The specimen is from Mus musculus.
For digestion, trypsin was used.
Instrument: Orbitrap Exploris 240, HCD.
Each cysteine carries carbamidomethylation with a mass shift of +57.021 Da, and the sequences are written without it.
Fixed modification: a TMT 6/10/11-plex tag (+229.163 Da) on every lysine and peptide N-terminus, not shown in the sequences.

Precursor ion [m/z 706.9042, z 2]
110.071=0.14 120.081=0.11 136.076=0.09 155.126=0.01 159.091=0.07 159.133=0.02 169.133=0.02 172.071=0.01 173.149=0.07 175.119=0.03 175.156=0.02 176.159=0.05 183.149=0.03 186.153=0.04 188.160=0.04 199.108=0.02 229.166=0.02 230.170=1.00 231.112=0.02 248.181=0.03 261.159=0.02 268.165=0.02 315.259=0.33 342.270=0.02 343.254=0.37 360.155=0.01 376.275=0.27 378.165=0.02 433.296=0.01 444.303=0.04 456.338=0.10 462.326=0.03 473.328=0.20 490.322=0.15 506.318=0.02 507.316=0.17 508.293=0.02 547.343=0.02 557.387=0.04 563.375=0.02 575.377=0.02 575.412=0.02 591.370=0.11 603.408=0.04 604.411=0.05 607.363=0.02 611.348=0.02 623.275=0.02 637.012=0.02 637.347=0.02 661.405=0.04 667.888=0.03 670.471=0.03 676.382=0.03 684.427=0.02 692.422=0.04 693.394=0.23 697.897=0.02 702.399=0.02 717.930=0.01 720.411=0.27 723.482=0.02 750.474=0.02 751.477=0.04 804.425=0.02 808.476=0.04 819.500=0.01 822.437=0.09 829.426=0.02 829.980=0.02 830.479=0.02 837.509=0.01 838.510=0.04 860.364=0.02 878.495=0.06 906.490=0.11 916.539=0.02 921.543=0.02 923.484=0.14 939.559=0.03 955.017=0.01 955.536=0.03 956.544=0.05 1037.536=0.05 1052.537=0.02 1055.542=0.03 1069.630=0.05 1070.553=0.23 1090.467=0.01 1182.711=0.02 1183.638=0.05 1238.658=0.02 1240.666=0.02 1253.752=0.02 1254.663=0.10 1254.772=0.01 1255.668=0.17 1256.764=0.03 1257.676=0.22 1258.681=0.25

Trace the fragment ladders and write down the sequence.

Converting the precursor at m/z 706.9042 (2+) to neutral mass gives 1411.794 Da.

y series read C-terminus first; origin at water plus a proton (19.018):
y1 376.275: +357.257 = K(+229.16)
y2 507.316: +131.041 = M
y3 693.394: +186.078 = W
y4 822.437: +129.043 = E
y5 923.484: +101.047 = T
y6 1070.553: +147.069 = F
Subtracting the last y ion from MH+: 342.25 = L/I with the terminal +229.16

b-ion ladder, read starting at the N-terminus, from a single proton (1.007):
b1 343.254: +342.247 = L/I with the terminal +229.16
b2 490.322: +147.068 = F
b3 591.370: +101.048 = T
b4 720.411: +129.041 = E
b5 906.490: +186.079 = W
b6 1037.536: +131.046 = M
Going from the last b ion to the whole peptide (MH+ minus water): 357.25 = K(+229.16)

For the matched peptide, IFTEWMK, the calculated mass is 1411.794 Da. Telling L from I takes more than these masses.

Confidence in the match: 99%
Fragment matches: {"y1": 376.275, "y2": 507.316, "y3": 693.394, "y4": 822.437, "y5": 923.484, "y6": 1070.553, "b1": 343.254, "b2": 490.322, "b3": 591.370, "b4": 720.411, "b5": 906.490, "b6": 1037.536, "y4-H2O": 804.425, "y6-H2O": 1052.537, "b4-H2O": 702.399, "a1": 315.259, "a2": 462.326, "a3": 563.375, "a4": 692.422, "a5": 878.495, "prec-H2O++": 697.897, "internal FTE-H2O": 360.155, "internal FTE": 378.165, "F immonium": 120.081, "W immonium": 159.091, "tag ion": 230.170}
Another precursor seems to contribute: ILFFSTPK, charge 2, m/z 705.94; its peaks: b2 456.338, y2 473.328, b3 603.408, y4 661.405, b4 750.474, y5 808.476, b5 837.509